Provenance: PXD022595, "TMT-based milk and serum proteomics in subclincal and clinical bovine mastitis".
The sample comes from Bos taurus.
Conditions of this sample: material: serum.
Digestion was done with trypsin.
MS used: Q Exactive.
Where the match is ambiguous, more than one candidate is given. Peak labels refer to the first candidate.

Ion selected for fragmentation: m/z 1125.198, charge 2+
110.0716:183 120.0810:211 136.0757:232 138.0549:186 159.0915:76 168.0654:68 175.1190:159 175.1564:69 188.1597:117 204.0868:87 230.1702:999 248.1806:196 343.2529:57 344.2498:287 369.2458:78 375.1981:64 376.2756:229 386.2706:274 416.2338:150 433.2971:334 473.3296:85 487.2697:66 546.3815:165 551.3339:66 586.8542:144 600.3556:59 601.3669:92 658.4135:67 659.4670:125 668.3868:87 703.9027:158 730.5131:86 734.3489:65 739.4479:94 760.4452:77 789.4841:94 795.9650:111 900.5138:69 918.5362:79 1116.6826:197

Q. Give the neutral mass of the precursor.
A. 2248.381 Da, calculated as (m/z − 1.00728) × 2.

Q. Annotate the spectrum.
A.
376.2756,y1 +K(tmt)
433.2971,y2 +G
546.3815,y3 +L
659.4670,y4 +L
386.2706,b1 +(tmt)-R
551.3339,b8^2
586.8542,b9^2 +A
668.3868,b10^2 +Y
703.9027,b11^2 +A
760.4452,b12^2 +L
795.9650,b13^2 +A
658.4135,y11-NH3^2
900.5138,b6-NH3
1116.6826,precursor-NH3^2
136.0757,imm Y
230.1702,whole tag

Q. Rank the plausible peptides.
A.
* (tmt)-RPYTVAIAAYALALLGK(tmt): 99%

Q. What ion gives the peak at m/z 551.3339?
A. The identity of the m/z 551.3339 peak is b8^2: the first 8 residues (RPYTVAIA), charge 2+.

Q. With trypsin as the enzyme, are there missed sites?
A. No missed cleavages.